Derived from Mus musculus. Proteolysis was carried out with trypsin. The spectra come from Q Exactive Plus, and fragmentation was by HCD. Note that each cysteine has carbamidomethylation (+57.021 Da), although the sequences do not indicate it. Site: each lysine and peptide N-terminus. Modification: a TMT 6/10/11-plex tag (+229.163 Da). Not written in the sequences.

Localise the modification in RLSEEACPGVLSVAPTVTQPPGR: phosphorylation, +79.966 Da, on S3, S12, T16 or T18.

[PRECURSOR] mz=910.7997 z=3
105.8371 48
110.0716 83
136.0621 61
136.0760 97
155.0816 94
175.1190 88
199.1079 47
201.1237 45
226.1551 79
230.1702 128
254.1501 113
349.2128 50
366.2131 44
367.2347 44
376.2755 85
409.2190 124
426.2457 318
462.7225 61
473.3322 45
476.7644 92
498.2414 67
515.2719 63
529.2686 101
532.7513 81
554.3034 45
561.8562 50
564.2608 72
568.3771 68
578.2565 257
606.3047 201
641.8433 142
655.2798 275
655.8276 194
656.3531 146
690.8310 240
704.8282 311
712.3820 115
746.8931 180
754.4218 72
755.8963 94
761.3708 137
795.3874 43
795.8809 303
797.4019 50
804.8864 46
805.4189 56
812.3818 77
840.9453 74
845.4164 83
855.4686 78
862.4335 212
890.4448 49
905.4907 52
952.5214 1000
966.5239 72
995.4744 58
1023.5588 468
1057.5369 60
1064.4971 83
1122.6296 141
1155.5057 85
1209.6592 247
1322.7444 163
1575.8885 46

b7^2+ at 578.2565, b10^2+ at 704.8282 and y12 at 1209.6592 will fit S3 but will not fit S12. The ion evidence from b10^2+ at 704.8282, y9 at 952.5214 and y10 at 1023.5588 matches a modified S3 and not a modification on T16. When tested against b10^2+ at 704.8282, y9 at 952.5214 and y10 at 1023.5588, the placement at S3 holds and the placement at T18 does not. The modification sits at S3, so the peptide is RLS(+79.97)EEACPGVLSVAPTVTQPPGR.

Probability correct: 0.99
Assignments:
952.5214 → y9
1023.5588 → y10
426.2457 → y4
704.8282 → b10^2+
795.8809 → b12-H2O^2+
578.2565 → b7^2+
1209.6592 → y12
606.3047 → b9-H3PO4^2+
1322.7444 → y13
1122.6296 → y11
761.3708 → b11^2+
230.1702 → whole tag
409.2190 → y4-NH3
712.3820 → b11-H3PO4^2+
254.1501 → int. PGV
529.2686 → b7-H3PO4^2+
755.8963 → b12-H3PO4^2+
155.0816 → int. PG
476.7644 → y9^2+
175.1190 → y1
1155.5057 → b7
845.4164 → b13-H2O^2+
855.4686 → y8
840.9453 → b14-H3PO4^2+
754.4218 → y7
568.3771 → b3-H3PO4
498.2414 → b6^2+
462.7225 → b5^2+
1057.5369 → b7-H3PO4
995.4744 → b6
349.2128 → b4-H3PO4^2+
199.1079 → int. PT
804.8864 → b12^2+
1575.8885 → y16
554.3034 → y5
201.1237 → int. LS
367.2347 → int. PGVL